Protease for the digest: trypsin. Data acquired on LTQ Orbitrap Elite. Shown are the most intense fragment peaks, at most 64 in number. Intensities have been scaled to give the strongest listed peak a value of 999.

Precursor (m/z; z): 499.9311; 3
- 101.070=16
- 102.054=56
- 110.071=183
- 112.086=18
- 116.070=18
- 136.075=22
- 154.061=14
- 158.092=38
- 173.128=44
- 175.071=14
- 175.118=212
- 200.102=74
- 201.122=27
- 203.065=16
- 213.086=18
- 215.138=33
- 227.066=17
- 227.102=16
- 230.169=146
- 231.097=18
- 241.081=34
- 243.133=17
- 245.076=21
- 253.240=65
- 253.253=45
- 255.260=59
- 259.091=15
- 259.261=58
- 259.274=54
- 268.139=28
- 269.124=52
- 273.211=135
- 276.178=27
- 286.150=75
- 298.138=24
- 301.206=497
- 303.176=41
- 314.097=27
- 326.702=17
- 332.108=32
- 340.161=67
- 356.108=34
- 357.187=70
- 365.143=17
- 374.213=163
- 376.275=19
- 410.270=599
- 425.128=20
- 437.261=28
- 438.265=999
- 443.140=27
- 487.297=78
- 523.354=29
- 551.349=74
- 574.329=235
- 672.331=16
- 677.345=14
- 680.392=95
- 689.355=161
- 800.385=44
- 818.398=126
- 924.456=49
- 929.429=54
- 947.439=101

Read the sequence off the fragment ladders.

At charge 3+, a precursor m/z of 499.9311 gives a neutral mass of 1496.771 Da.

y fragments, read from the C-terminus, starting with one water and one proton (19.018):
y1 175.118: +156.100 = R
y2 303.176: +128.058 = Q
y3 374.213: +71.037 = A
y4 487.297: +113.084 = L/I
y5 574.329: +87.032 = S
y6 689.355: +115.026 = D
y7 818.398: +129.043 = E
y8 947.439: +129.041 = E
Interval from the last y ion to the full peptide (MH+): 550.34 = a gap of unknown composition

Take a proton (1.007) as the start and read the b series from the N-terminus:
b1 301.206: +300.199 = A with the terminal +229.16
b2 438.265: +137.059 = H
b3 551.349: +113.084 = L/I
b4 680.392: +129.043 = E
b6 924.456: +244.064 = possibly D + E (order not shown)

The peptide matched here is [TMT6plex]-AHLEEDSIAQR; its mass is calculated as 1496.779 Da. The masses do not tell L from I, so that choice is not read from the ladders.

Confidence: very strong
Matched peaks: 438.265 = b2, 410.270 = a2, 301.206 = b1, 574.329 = y5, 175.118 = y1, 110.071 = Imm-H, 374.213 = y3, 689.355 = y6, 230.169 = intact tag, 273.211 = a1, 818.398 = y7, 947.439 = y8, 680.392 = b4, 487.297 = y4, 286.150 = y2-17, 200.102 = internal-AQ, 551.349 = b3, 357.187 = y3-17, 102.054 = Imm-E, 929.429 = y8-18, 924.456 = b6, 800.385 = y7-18, 173.128 = internal-SI-28, 303.176 = y2, 158.092 = y1-17, 241.081 = internal-EE-18, 215.138 = internal-LE-28, 332.108 = internal-EDS, 523.354 = a3, 314.097 = internal-EDS-18, 276.178 = b3^2+, 201.122 = internal-SI, 245.076 = internal-ED, 231.097 = internal-EE-28, 112.086 = Imm-R-17, 227.066 = internal-ED-18, 243.133 = internal-LE, 672.331 = y6-17, 203.065 = internal-DS, 101.070 = Imm-Q, 259.091 = internal-EE, 175.071 = internal-DS-28